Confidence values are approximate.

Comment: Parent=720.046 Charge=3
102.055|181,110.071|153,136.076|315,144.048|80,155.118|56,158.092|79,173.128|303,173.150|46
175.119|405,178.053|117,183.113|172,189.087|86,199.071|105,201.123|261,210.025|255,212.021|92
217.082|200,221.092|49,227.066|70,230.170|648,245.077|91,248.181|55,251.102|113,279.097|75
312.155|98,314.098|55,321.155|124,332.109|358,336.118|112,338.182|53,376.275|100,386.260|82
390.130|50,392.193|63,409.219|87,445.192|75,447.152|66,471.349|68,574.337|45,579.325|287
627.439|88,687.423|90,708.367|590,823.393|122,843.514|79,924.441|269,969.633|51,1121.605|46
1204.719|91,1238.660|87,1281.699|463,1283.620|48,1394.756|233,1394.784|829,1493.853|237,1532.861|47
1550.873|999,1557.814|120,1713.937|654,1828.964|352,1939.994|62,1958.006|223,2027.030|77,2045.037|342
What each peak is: 175.119 (y1 +R) | 338.182 (y2 +Y) | 409.219 (y3 +A) | 579.325 (y5 +GI) | 708.367 (y6 +E) | 823.393 (y7 +D) | 924.441 (y8 +T) | 1281.699 (y9 +K(+229.16)) | 1394.784 (y10 +L) | 1493.853 (y11 +V) | 1550.873 (y12 +G) | 1713.937 (y13 +Y) | 1828.964 (y14 +D) | 1958.006 (y15 +E) | 2045.037 (y16 +S) | 201.123 (b2 +LS) | 445.192 (b4 +ED) | 158.092 (y1-NH3) | 321.155 (y2-NH3) | 392.193 (y3-NH3) | 1532.861 (y12-H2O) | 1939.994 (y15-H2O) | 2027.030 (y16-H2O) | 183.113 (b2-H2O) | 312.155 (b3-H2O) | 173.128 (a2) | 189.087 (SE-CO internal) | 199.071 (SE-H2O internal) | 217.082 (SE internal) | 221.092 (YG internal) | 227.066 (ED-H2O internal) | 245.077 (ED internal) | 251.102 (DY-CO internal) | 279.097 (DY internal) | 314.098 (SED-H2O internal) | 332.109 (SED internal) | 336.118 (DYG internal) | 471.349 (LK(+229.16) internal) | 574.337 (K(+229.16)TD internal) | 627.439 (GVLK(+229.16) internal) | 687.423 (LK(+229.16)TD internal) | 102.055 (immonium E) | 136.076 (immonium Y) | 230.170 (whole tag)
Plausible peptides:
1) LSEDYGVLK(+229.16)TDEGIAYR	99%
Modified residues: a TMT 6/10/11-plex tag on K9
Monoisotopic mass: 2157.1157 Da
Matched intensity: 84%
Bonds covered: 15 of 16
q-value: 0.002
Source protein: Peroxiredoxin-2 (PRDX2, P32119)
Position in protein: 111-127
Precursor neutral mass: 2157.116 Da
Order taken from the database: G13-I14

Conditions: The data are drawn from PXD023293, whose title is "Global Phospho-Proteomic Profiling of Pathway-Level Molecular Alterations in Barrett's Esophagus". The analysed material came from Homo sapiens. Recorded for this sample: material: esophageal biopsy; multiplexed: Barrett's esophagus, paired adjacent normal and non-Barrett's control biopsies. Peptides were generated by digestion with trypsin. Note that the instrument was Q Exactive HF-X. Peaks come from MaxQuant's processed lists, in which most multiply charged fragments are given as 1+.